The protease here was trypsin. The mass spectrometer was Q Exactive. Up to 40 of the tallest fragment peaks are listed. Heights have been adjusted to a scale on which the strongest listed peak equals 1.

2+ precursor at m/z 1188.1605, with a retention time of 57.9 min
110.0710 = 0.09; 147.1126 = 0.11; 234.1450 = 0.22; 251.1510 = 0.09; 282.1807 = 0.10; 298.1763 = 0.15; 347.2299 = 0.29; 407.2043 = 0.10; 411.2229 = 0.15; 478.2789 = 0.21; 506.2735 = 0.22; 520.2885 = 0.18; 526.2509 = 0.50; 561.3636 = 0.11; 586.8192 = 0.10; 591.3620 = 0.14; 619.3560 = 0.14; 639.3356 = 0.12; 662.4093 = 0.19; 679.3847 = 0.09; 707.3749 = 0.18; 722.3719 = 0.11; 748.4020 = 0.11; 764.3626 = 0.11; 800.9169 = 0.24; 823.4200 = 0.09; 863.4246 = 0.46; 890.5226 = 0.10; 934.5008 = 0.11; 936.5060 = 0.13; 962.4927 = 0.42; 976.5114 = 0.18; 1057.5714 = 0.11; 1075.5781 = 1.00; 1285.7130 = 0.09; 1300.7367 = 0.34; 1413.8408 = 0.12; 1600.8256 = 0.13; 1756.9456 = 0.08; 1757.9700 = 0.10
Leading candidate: VPTAHLEDVLPLAEDITTILSK, probability 99%
Modified residues: none; Formula: C107H179N25O35; Theoretical neutral mass: 2374.2995 Da; Mass error: +2.9 ppm; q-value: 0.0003; Protein match: Vitamin D-binding protein (GC, Q3MHN5); Protein positions: 243-264; Species: Bos taurus; Order not shown by the fragments: V1-T3, A4-H5, A13-E14, T18-I19
Marked peaks: 110.0710 imm. H; 147.1126 y_1; 234.1450 y_2; 251.1510 internal-HL; 282.1807 internal-PLA; 298.1763 b_3; 347.2299 y_3; 407.2043 internal-PTAH; 411.2229 internal-PLAE; 478.2789 a_5; 506.2735 b_5; 520.2885 internal-PTAHL; 526.2509 internal-PLAED; 561.3636 y_5; 586.8192 b_11²⁺; 591.3620 a_6; 619.3560 b_6; 639.3356 internal-PLAEDI; 662.4093 y_6; 748.4020 b_7; 800.9169 b_15²⁺; 863.4246 b_8; 890.5226 y_8; 934.5008 a_9; 962.4927 b_9; 1057.5714 b_10-H2O; 1075.5781 b_10; 1285.7130 b_12; 1300.7367 y_12; 1600.8256 b_15; 1756.9456 y_16